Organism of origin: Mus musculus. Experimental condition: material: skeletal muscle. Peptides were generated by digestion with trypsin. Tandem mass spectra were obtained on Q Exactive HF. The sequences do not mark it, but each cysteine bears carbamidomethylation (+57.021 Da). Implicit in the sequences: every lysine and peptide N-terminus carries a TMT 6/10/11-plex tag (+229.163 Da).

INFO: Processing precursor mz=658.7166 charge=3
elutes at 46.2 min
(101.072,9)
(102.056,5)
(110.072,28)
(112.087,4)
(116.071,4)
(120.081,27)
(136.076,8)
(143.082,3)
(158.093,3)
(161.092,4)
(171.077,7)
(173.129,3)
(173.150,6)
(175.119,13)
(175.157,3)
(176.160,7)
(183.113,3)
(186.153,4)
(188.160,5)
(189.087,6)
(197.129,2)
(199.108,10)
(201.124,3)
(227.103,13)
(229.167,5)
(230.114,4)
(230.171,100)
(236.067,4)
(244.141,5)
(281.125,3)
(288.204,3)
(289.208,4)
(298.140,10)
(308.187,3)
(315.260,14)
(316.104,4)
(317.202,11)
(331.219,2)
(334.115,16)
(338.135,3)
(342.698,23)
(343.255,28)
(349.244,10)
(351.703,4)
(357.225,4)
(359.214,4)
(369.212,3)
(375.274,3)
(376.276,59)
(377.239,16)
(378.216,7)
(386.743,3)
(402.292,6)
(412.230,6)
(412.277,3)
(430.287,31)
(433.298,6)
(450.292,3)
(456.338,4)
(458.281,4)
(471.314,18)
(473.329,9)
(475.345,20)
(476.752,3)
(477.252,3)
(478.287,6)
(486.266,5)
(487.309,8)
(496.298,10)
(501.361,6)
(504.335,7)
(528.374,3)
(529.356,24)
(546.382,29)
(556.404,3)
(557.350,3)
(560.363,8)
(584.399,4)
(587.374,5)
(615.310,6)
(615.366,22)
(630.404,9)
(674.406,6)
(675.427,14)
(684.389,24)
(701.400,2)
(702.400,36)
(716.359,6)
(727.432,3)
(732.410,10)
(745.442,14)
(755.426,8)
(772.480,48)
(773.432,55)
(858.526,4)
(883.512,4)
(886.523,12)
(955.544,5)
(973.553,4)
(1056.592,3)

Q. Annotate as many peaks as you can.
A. 101.07 is imm Q; 102.06 is imm E; 161.09 is internal ST-CO; 171.08 is internal ST-H2O; 173.13 is internal IS-CO; 183.11 is internal IS-H2O; 189.09 is internal ST; 199.11 is internal PE-CO; 201.12 is internal IS; 227.10 is internal PE; 230.11 is internal TQ; 230.17 is whole tag; 298.14 is internal PEA; 315.26 is a1; 343.26 is b1; 376.28 is y1; 386.74 is y5²⁺; 402.29 is a2; 412.28 is b2-H2O; 430.29 is b2; 475.35 is y2; 487.31 is b3; 528.37 is y3-H2O; 529.36 is y3-NH3; 546.38 is y3; 587.37 is a4; 615.37 is b4; 674.41 is a5; 675.43 is y4; 684.39 is b5-H2O; 702.40 is b5; 745.44 is a6; 755.43 is b6-H2O; 772.48 is y5; 773.43 is b6; 858.53 is a7; 883.51 is y6-NH3; 886.52 is b7; 955.54 is b8-H2O; 973.55 is b8; 1056.59 is b9-H2O

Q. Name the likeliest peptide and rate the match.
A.
1. LSGQSAISTQPEAVK, probability 99%

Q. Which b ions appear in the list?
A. b1, b2, b3, b4, b5, b6, b7 and b8.

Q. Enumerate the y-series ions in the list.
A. y1, y2, y3, y4 and y5.

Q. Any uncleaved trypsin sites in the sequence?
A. None were missed.